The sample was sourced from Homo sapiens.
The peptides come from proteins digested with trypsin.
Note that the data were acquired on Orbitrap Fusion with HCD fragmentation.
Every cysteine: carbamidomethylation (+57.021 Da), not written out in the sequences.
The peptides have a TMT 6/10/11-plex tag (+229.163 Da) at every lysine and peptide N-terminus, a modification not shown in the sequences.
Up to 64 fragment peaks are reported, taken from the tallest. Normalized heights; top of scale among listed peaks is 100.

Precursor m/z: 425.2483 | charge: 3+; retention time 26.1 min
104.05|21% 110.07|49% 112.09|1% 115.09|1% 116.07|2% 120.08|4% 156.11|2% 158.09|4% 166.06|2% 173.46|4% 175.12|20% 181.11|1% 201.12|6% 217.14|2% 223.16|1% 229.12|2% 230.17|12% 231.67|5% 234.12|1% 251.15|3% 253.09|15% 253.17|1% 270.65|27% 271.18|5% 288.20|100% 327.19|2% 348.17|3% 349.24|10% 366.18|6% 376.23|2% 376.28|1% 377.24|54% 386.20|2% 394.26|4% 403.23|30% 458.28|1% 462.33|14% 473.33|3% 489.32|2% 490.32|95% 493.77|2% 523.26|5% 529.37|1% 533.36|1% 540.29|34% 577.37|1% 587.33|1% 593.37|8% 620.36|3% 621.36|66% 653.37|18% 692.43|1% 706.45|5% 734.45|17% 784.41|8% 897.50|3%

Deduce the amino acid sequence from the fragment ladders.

For precursor m/z 425.2483 and charge 3+: neutral mass 1272.723 Da.

y ladder as read from the C-terminus, with water plus a proton (19.018) as the base:
y1 175.12: +156.10 = R
y2 288.20: +113.08 = L/I
y3 403.23: +115.03 = D
y4 540.29: +137.06 = H
y5 653.37: +113.08 = L/I
y6 784.41: +131.04 = M
y7 897.50: +113.09 = L/I
Interval from the last y ion to the full peptide (MH+): 376.23 = F with the terminal +229.16

b series read N-terminus first; origin at a proton (1.007):
b1 377.24: +376.23 = F with the terminal +229.16
b2 490.32: +113.08 = L/I
b3 621.36: +131.04 = M
b4 734.45: +113.09 = L/I

Result: FIMLHDIR, 1272.722 Da (calculated). The steps do not tell L from I, so the letters chosen there are not shown by the ladders.

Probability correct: 99%
What each peak is: {"104.05": "immonium M", "110.07": "immonium H", "112.09": "immonium R-17", "120.08": "immonium F", "158.09": "y1-17", "175.12": "y1", "201.12": "internal DI-28", "223.16": "internal LH-28", "229.12": "internal DI", "230.17": "tag ion", "251.15": "internal LH", "253.09": "internal HD", "270.65": "y4(2+)", "271.18": "y2-17", "288.20": "y2", "327.19": "y5(2+)", "349.24": "a1", "366.18": "internal LHD", "377.24": "b1", "386.20": "y3-17", "403.23": "y3", "462.33": "a2", "490.32": "b2", "493.77": "b6(2+)", "523.26": "y4-17", "540.29": "y4", "593.37": "a3", "621.36": "b3", "653.37": "y5", "706.45": "a4", "734.45": "b4", "784.41": "y6", "897.50": "y7"}